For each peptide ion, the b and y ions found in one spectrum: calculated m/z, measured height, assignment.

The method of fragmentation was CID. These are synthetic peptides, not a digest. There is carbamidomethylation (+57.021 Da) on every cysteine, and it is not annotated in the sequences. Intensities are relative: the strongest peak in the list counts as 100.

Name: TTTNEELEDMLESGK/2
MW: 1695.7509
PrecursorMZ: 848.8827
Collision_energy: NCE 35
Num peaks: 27
291.166 21 y3
418.193 3 b4
420.209 33 y4
511.247 4 y9++
533.293 31 y5
547.236 17 b5
640.290 11 y11++
664.333 25 y6
676.278 12 b6
697.311 1 y12++
747.835 65 y13++
779.360 72 y7
789.362 19 b7
798.359 7 y14++
908.403 100 y8
918.405 12 b8
1021.487 87 y9
1033.432 16 b9
1150.530 71 y10
1164.473 13 b10
1277.557 24 b11
1279.572 35 y11
1393.615 21 y12
1406.599 24 b12
1493.631 5 b13
1494.663 23 y13
1550.653 3 b14

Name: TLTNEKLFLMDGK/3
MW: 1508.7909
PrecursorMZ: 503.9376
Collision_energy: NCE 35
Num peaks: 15
204.134 6 y2
215.139 8 b2
355.681 3 y6++
412.223 2 y7++
450.202 5 y4
474.263 3 b8++
476.270 4 y8++
559.272 1 b5
563.286 6 y5
597.813 5 y10++
648.337 100 y11++
653.839 4 b11++
704.879 2 y12++
710.354 3 y6
800.451 2 b7

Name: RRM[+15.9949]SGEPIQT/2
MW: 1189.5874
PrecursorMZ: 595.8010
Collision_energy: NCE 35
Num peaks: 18
248.124 14 y2
313.210 8 b2
367.174 21 b6++
415.701 2 b7++
458.261 68 y4
460.245 4 b3
472.243 14 b8++
517.750 4 y9++
536.272 100 b9++
547.277 9 b4
587.304 74 y5
604.298 9 b5
644.325 3 y6
731.357 2 y7
733.341 36 b6
878.392 3 y8
943.478 3 b8
1034.494 1 y9

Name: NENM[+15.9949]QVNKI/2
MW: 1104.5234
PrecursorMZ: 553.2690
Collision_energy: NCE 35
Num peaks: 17
244.093 37 b2
260.197 45 y2
358.136 5 b3
374.240 100 y3
431.726 12 y7++
473.308 40 y4
487.722 63 b8++
496.247 37 y8++
505.171 29 b4
601.367 26 y5
633.230 26 b5
732.298 100 b6
748.402 20 y6
846.341 66 b7
862.445 88 y7
974.436 6 b8
991.488 2 y8

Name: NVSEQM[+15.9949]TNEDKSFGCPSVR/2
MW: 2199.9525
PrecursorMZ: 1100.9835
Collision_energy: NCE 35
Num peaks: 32
361.219 1 y3
430.193 2 b4
458.272 42 y4
558.252 7 b5
618.303 18 y5
641.298 3 y11++
675.324 38 y6
705.287 4 b6
806.335 3 b7
822.393 56 y7
872.351 2 b15++
886.391 14 y15++
909.425 63 y8
920.378 3 b8
950.912 6 y16++
964.393 2 b17++
994.428 36 y17++
1037.520 100 y9
1043.962 9 y18++
1049.420 21 b9
1152.547 30 y10
1164.447 24 b10
1281.589 16 y11
1292.542 9 b11
1379.574 11 b12
1395.632 22 y12
1496.680 25 y13
1526.643 7 b13
1583.664 4 b14
1643.715 8 y14
1743.695 11 b15
1927.780 1 b17

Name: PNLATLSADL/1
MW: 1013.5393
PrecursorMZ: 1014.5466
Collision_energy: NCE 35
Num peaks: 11
325.187 4 b3
396.224 5 b4
497.272 5 b5
610.356 18 b6
619.330 22 y6
690.367 3 y7
697.388 10 b7
768.425 22 b8
803.451 4 y8
883.452 100 b9
917.494 1 y9

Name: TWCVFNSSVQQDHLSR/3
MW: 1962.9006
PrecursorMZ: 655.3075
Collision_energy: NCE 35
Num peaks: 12
288.134 7 b2
448.165 2 b3
512.294 1 y4
535.273 2 y9++
547.233 4 b4
578.789 3 y10++
627.321 21 y5
635.810 9 y11++
709.345 22 y12++
758.879 15 y13++
838.894 100 y14++
883.438 1 y7

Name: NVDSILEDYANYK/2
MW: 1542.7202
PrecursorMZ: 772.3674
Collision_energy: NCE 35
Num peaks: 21
310.176 9 y2
329.146 5 b3
416.178 6 b4
424.219 21 y3
495.256 19 y4
529.262 13 b5
608.298 1 y10++
642.346 22 b6
658.320 18 y5
665.812 1 y11++
715.346 3 y12++
886.415 9 b8
902.389 68 y7
1015.473 100 y8
1049.479 10 b9
1120.516 18 b10
1128.557 12 y9
1215.589 12 y10
1234.559 10 b11
1330.616 39 y11
1397.622 6 b12

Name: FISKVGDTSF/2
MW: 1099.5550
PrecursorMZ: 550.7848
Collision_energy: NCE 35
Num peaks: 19
166.086 3 y1
253.118 4 y2
261.160 23 b2
348.192 3 b3
354.166 2 y3
468.245 8 b9++
469.193 2 y4
476.287 4 b4
477.251 2 y9++
526.214 3 y5
575.355 5 b5
625.283 6 y6
632.377 5 b6
747.404 5 b7
753.378 4 y7
840.410 100 y8
848.451 5 b8
935.483 11 b9
953.494 2 y9

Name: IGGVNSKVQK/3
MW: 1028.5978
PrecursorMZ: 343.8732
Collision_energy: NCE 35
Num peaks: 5
171.113 5 b2
352.208 2 y6++
401.743 1 y7++
430.253 46 y8++
458.764 100 y9++

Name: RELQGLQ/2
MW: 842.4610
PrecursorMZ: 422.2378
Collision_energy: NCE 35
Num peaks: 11
147.076 38 y1
260.160 3 y2
286.151 1 b2
317.182 16 y3
349.203 10 b6++
399.235 8 b3
445.241 5 y4
527.294 22 b4
558.325 2 y5
584.315 6 b5
697.399 100 b6

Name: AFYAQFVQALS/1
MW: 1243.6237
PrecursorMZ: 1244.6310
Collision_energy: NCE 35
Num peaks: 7
664.366 1 y6
728.340 4 b6
827.409 11 b7
863.462 2 y8
955.467 9 b8
1026.504 40 b9
1139.588 100 b10